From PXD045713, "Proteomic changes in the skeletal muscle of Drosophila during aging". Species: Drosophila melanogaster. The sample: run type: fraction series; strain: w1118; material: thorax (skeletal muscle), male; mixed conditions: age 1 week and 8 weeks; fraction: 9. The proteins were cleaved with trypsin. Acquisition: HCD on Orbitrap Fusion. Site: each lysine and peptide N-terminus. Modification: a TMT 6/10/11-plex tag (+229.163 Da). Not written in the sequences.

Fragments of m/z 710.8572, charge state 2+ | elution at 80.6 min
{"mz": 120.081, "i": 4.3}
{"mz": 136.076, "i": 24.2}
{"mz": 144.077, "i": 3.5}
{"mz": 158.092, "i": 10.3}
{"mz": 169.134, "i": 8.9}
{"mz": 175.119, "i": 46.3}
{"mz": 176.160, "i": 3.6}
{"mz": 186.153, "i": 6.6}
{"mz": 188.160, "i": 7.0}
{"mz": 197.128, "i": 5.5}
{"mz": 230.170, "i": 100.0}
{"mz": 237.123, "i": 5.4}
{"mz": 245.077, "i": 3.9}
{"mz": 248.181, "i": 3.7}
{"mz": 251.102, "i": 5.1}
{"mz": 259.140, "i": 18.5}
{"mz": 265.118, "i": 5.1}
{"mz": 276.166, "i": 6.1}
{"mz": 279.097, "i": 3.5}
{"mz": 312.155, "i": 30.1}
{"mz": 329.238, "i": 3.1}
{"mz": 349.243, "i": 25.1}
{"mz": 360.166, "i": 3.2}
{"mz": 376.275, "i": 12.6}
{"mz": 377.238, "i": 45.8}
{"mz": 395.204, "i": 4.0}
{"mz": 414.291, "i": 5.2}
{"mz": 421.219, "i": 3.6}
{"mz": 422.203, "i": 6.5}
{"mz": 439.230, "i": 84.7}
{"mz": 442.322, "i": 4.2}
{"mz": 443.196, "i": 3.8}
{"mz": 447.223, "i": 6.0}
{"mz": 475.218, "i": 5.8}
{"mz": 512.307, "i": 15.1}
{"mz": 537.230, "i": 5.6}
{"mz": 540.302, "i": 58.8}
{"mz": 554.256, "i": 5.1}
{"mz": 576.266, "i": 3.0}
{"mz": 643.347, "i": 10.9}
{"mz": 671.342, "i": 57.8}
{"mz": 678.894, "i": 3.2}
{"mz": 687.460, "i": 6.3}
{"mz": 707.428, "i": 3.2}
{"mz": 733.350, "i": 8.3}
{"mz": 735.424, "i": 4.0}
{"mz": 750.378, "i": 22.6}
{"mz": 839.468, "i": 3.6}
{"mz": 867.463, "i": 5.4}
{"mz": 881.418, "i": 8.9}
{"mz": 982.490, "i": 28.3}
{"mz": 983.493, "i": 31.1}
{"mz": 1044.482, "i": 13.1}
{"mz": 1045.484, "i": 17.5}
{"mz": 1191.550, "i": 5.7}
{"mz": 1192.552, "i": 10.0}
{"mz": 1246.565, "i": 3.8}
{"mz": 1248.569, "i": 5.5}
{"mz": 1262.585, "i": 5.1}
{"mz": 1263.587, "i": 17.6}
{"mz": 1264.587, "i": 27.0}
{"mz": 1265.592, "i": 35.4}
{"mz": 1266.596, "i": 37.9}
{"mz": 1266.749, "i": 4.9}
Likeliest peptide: FYMPVDYTR (confidence 0.99)
PTMs: only the fixed ones | Formula: C64[13C]4H98N13[15N]O17S | Calculated monoisotopic mass: 1419.7060 Da | Precursor mass error: -4.3 ppm | Backbone bonds with an ion: 7 of 8 | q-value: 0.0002
Assigned peaks:
230.170  tag ion
439.230  y3
540.302  b2
671.342  b3
175.119  y1
377.238  b1
983.493  b6 13C
312.155  int(PVD)
982.490  b6
349.243  a1
136.076  Imm-Y
750.378  y6
259.140  y2-NH3
512.307  a2
1044.482  y8
643.347  a3
158.092  y1-NH3
169.134  int(PV-CO)
881.418  y7
733.350  y6-NH3
422.203  y3-NH3
276.166  y2
475.218  int(PVDY)
537.230  y4-NH3
197.128  int(PV)
867.463  b5
237.123  int(YT-CO)
265.118  int(YT)
554.256  y4
251.102  int(DY-CO)
120.081  Imm-F
443.196  int(MPVD)
421.219  y3-H2O
839.468  a5
279.097  int(DY)
576.266  int(PVDYT)